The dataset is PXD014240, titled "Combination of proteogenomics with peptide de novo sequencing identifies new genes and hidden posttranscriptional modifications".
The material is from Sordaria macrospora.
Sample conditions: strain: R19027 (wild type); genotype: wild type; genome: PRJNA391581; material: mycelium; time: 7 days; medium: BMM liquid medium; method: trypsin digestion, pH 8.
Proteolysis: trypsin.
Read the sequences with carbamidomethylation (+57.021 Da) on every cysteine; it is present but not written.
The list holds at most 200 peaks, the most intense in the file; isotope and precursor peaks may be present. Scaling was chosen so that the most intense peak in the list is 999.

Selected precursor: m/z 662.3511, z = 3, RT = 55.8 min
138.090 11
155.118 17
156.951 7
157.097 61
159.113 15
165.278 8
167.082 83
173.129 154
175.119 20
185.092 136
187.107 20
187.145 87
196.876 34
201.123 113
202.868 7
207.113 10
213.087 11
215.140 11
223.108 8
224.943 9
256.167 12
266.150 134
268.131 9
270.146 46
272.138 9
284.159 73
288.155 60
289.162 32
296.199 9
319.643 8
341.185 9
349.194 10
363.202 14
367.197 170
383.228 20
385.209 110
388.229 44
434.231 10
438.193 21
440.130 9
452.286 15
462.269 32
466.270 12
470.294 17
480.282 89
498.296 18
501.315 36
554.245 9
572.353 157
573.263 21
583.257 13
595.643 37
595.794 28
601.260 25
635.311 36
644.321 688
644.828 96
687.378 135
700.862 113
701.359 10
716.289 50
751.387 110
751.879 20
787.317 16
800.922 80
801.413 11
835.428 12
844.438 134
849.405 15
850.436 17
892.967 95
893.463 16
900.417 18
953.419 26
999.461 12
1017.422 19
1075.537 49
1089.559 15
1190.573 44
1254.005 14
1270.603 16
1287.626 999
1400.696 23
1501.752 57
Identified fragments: 175.119 = y1; 388.229 = y3; 501.315 = y4; 572.353 = y5; 687.378 = y6; 850.436 = y7; 1190.573 = y10; 595.794 = y10 2+; 1287.626 = y11; 644.321 = y11 2+; 700.862 = y12 2+; 1501.752 = y13; 751.387 = y13 2+; 800.922 = y14 2+; 844.438 = y15 2+; 892.967 = y16 2+; 595.643 = y16 3+; 201.123 = b2; 385.209 = b4; 272.138 = y2-NH3; 1270.603 = y11-NH3; 635.311 = y11-H2O 2+; 835.428 = y15-H2O 2+; 367.197 = b4-H2O; 466.270 = b5-H2O; 173.129 = a2; 157.097 = int. PS-CO; 159.113 = int. SV-CO; 167.082 = int. PS-H2O; 185.092 = int. PS; 187.107 = int. SV; 187.145 = int. TI-CO; 213.087 = int. PD; 215.140 = int. TI; 266.150 = int. PSV-H2O; 270.146 = int. SVT-H2O; 284.159 = int. PSV; 288.155 = int. SVT; 498.296 = int. PSVTI; 601.260 = int. PDD[Dehydrated]KY; 716.289 = int. PDD[Dehydrated]KYD; 644.828 = y11 2+ isotope; 701.359 = y12 2+ isotope; 893.463 = y16 2+ isotope
Proposed sequence: VTPSVTIPDD[Dehydrated]KYDALVNR
Probability: 0.70
Other possibilities: VTPSVTIPD[Dehydrated]DKYDALVNR 0.15
Same sequence; the site is what is uncertain.
From protein: Malate dehydrogenase (SMACR_07106, A0A8S8ZPP0)
Residues: 191-208